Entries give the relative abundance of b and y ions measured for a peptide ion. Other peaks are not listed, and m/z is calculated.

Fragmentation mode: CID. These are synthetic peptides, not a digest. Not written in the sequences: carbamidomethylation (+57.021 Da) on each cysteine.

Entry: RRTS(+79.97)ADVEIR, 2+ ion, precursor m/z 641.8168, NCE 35
516.3140	100.0 = y(4)
767.3196	72.0 = b(6)
288.2030	71.0 = y(2)
995.4306	71.0 = b(8)
498.2189	30.0 = b(8)^2+
563.7662	13.0 = y(9)^2+
1108.5146	11.0 = b(9)
554.7610	10.0 = b(9)^2+
652.2927	7.0 = b(5)
313.2095	5.0 = b(2)
702.3781	5.0 = y(6)
417.2456	4.0 = y(3)
581.2556	4.0 = b(4)
351.6927	3.0 = y(6)^2+
631.3409	3.0 = y(5)
866.3880	3.0 = b(7)
970.4241	3.0 = y(8)
1126.5253	3.0 = y(9)
414.2572	2.0 = b(3)
433.6976	2.0 = b(7)^2+
485.7157	2.0 = y(8)^2+
869.3765	2.0 = y(7)

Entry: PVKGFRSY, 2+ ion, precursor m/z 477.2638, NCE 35
629.3042	100.0 = y(5)
379.2032	96.0 = y(6)^2+
757.3992	95.0 = y(6)
197.1284	22.0 = b(2)
428.7374	22.0 = y(7)^2+
325.2234	10.0 = b(3)
572.2827	9.0 = y(4)
182.0812	7.0 = y(1)
856.4676	7.0 = y(7)
386.7269	6.0 = b(7)^2+
772.4464	6.0 = b(7)
382.2449	4.0 = b(4)
425.2143	4.0 = y(3)
343.2108	3.0 = b(6)^2+
685.4144	2.0 = b(6)
269.1132	1.0 = y(2)

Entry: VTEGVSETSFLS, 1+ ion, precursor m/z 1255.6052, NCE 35
1150.5626	100.0 = b(11)
1037.4786	36.4 = b(10)
702.3304	15.6 = b(7)
803.3781	14.3 = b(8)
890.4102	9.1 = b(9)
1055.4891	7.8 = y(10)
770.3567	5.2 = y(7)
926.4465	3.9 = y(9)
573.2878	1.3 = b(6)

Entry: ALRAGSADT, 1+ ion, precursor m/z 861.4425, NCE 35
742.3842	100.0 = b(8)
341.2296	2.0 = b(3)
627.3573	2.0 = b(7)
677.3213	1.0 = y(7)

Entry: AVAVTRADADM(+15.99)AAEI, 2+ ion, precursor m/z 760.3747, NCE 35
694.8274	100.0 = b(14)^2+
630.3061	27.0 = b(13)^2+
1259.6049	26.0 = b(13)
855.4683	16.0 = b(9)
594.7875	12.0 = b(12)^2+
1117.5306	10.0 = b(11)
1188.5677	10.0 = b(12)
784.4312	9.0 = b(8)
970.4952	7.0 = b(10)
598.3671	6.0 = b(6)
665.2811	6.0 = y(6)
669.4042	4.0 = b(7)
736.3182	4.0 = y(7)
550.2542	3.0 = y(5)
559.2690	3.0 = b(11)^2+
922.3823	3.0 = y(9)
1179.5310	3.0 = y(11)
261.1445	2.0 = y(2)
332.1816	2.0 = y(3)
403.2187	2.0 = y(4)
675.3219	2.0 = y(13)^2+
851.3452	2.0 = y(8)
639.8033	1.0 = y(12)^2+
1078.4834	1.0 = y(10)

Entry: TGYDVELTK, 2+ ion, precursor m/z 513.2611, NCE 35
704.3825	100.0 = y(6)
867.4458	86.0 = y(7)
434.2266	47.0 = y(7)^2+
589.3555	35.0 = y(5)
490.2871	32.0 = y(4)
437.1667	20.0 = b(4)
322.1397	19.0 = b(3)
924.4673	18.0 = y(8)
159.0764	12.0 = b(2)
361.2445	11.0 = y(3)
248.1605	9.0 = y(2)
536.2351	8.0 = b(5)
778.3618	7.0 = b(7)
665.2777	5.0 = b(6)
879.4094	5.0 = b(8)
462.7373	2.0 = y(8)^2+

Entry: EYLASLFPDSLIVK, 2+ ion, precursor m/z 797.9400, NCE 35
918.5295	100.0 = y(8)
771.4611	89.0 = y(7)
1118.6456	33.0 = y(10)
677.3505	29.0 = b(6)
1031.6135	19.0 = y(9)
824.4189	16.0 = b(7)
1189.6827	15.0 = y(11)
733.4187	8.0 = y(13)^2+
477.2344	7.0 = b(4)
1448.7672	5.0 = b(13)
406.1973	4.0 = b(3)
564.2664	4.0 = b(5)
651.8870	4.0 = y(12)^2+
293.1132	3.0 = b(2)
559.3813	3.0 = y(5)
674.4083	3.0 = y(6)
459.7684	2.0 = y(8)^2+
516.3104	2.0 = y(9)^2+
595.3450	2.0 = y(11)^2+
1302.7667	2.0 = y(12)
1349.6987	2.0 = b(12)
1465.8301	2.0 = y(13)
359.2653	1.0 = y(3)
472.3493	1.0 = y(4)
921.4716	1.0 = b(8)
1036.4985	1.0 = b(9)
1236.6146	1.0 = b(11)

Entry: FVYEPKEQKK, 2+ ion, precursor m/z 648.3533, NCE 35
757.4567	100.0 = y(6)
525.2849	83.0 = y(8)^2+
1049.5626	46.0 = y(8)
1149.5939	23.0 = b(9)
247.1441	19.0 = b(2)
886.4993	18.0 = y(7)
379.2320	14.0 = y(6)^2+
410.2074	14.0 = b(3)
893.4404	14.0 = b(7)
539.2500	13.0 = b(4)
574.8192	9.0 = y(9)^2+
511.2531	8.0 = b(8)^2+
575.3006	8.0 = b(9)^2+
1021.4989	8.0 = b(8)
403.2664	6.0 = y(3)
532.3090	5.0 = y(4)
275.2078	2.0 = y(2)
660.4039	2.0 = y(5)
764.3978	2.0 = b(6)
330.7056	1.0 = y(5)^2+

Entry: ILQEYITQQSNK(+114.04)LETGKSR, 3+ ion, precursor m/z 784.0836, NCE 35
852.4554	100.0 = y(14)^2+
933.9871	72.0 = y(15)^2+
998.5084	71.0 = y(16)^2+
1062.5376	66.0 = y(17)^2+
795.9133	42.0 = y(13)^2+
745.3895	26.0 = y(12)^2+
617.3309	21.0 = y(10)^2+
681.3602	15.0 = y(11)^2+
760.4240	13.0 = b(6)
647.3399	11.0 = b(5)
1119.0797	10.0 = y(18)^2+
516.7935	9.0 = y(8)^2+
548.3151	9.0 = y(5)
677.3577	9.0 = y(6)
355.2340	8.0 = b(3)
989.5302	7.0 = b(8)
484.2766	6.0 = b(4)
573.8149	6.0 = y(9)^2+
861.4716	5.0 = b(7)
447.2674	4.0 = y(4)
1045.0498	4.0 = b(17)^2+
790.4418	3.0 = y(7)
227.1754	2.0 = b(2)
262.1510	2.0 = y(2)
952.4916	2.0 = b(15)^2+
981.0024	2.0 = b(16)^2+
1032.5796	2.0 = y(8)
1117.5887	2.0 = b(9)
1233.6545	2.0 = y(10)
390.2459	1.0 = y(3)
395.7245	1.0 = y(7)^2+

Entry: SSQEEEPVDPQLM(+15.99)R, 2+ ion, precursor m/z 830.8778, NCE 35
971.4979	100.0 = y(8)
660.3497	53.0 = y(5)
690.2577	38.0 = b(6)
775.3767	34.0 = y(6)
1001.4058	30.0 = b(9)
886.3788	21.0 = b(8)
1100.5405	20.0 = y(9)
561.2151	7.0 = b(5)
1229.5830	7.0 = y(10)
743.8458	6.0 = y(12)^2+
1339.6012	4.0 = b(12)
1486.6366	4.0 = b(13)
432.1725	3.0 = b(4)
435.2384	3.0 = y(3)
1226.5172	3.0 = b(11)
1358.6256	3.0 = y(11)
322.1544	2.0 = y(2)
787.3104	2.0 = b(7)
874.4451	2.0 = y(7)

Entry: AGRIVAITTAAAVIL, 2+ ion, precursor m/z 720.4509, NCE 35
654.9036	100.0 = b(14)^2+
598.3615	77.0 = b(13)^2+
656.4216	36.0 = y(13)^2+
548.8273	14.0 = b(12)^2+
1195.7157	8.0 = b(13)
513.3087	7.0 = b(11)^2+
681.4406	7.0 = b(7)
684.9323	5.0 = y(14)^2+
1096.6473	5.0 = b(12)
568.3566	4.0 = b(6)
658.4134	4.0 = y(7)
497.3195	3.0 = b(5)
557.3657	3.0 = y(6)
954.5731	3.0 = b(10)
1025.6102	3.0 = b(11)
245.1860	2.0 = y(2)
344.2544	2.0 = y(3)
415.2915	2.0 = y(4)
442.2716	2.0 = b(9)^2+
486.3286	2.0 = y(5)
759.4611	2.0 = y(8)
782.4883	2.0 = b(8)
872.5452	2.0 = y(9)
883.5359	2.0 = b(9)
477.7902	1.0 = b(10)^2+